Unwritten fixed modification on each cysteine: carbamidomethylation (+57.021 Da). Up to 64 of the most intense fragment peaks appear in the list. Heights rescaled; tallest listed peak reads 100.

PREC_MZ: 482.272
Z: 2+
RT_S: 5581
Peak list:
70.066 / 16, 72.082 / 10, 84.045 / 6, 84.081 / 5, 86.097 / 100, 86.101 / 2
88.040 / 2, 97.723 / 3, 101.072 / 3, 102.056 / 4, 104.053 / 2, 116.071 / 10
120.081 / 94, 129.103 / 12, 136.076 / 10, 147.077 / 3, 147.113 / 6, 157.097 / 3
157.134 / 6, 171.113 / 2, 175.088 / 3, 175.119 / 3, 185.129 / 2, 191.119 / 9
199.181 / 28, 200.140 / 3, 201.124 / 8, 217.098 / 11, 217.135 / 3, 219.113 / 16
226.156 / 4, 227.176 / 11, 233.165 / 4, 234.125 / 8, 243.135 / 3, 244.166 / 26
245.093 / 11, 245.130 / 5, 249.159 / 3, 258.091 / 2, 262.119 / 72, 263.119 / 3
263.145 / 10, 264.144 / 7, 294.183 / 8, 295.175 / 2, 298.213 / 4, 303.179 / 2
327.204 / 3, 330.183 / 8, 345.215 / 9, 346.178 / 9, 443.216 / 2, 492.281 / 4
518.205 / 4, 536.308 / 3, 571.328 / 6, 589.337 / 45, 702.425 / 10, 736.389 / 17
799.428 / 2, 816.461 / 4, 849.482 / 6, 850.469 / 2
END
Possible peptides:
1) FNIPFTPK	secure, 99%
Modifications: none | Elemental formula: C48H70N10O11 | Share of listed intensity explained: 64% | Bonds covered: 7 of 7 | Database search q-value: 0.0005 | Measured neutral mass: 962.529 Da | Order not shown by the fragments: none
Assigned peaks: 147.113 is y1, 244.166 is y2, 345.215 is y3, 492.281 is y4, 589.337 is y5, 295.175 is y5^2, 702.425 is y6, 816.461 is y7, 262.119 is b2, 129.103 is y1-H2O, 226.156 is y2-H2O, 327.204 is y3-H2O, 571.328 is y5-H2O, 245.093 is b2-NH3, 234.125 is a2, 217.135 is internal-PF-CO, 245.130 is internal-PF, 346.178 is internal-PFT, 70.066 is immonium P, 84.081 is immonium K-NH3, 86.097 is immonium L/I, 120.081 is immonium F

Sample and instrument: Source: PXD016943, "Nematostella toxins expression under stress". Sample organism: Nematostella vectensis. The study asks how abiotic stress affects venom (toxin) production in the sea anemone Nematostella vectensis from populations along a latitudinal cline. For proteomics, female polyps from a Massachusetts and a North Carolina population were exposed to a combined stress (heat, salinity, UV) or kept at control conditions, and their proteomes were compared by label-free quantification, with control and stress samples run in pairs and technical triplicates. Recorded for this sample: material: whole polyps (3 females pooled); strain: North Carolina population; treatment: control (20 °C, normal conditions). The digestion used trypsin. Instrument = Q Exactive; fragmentation = HCD.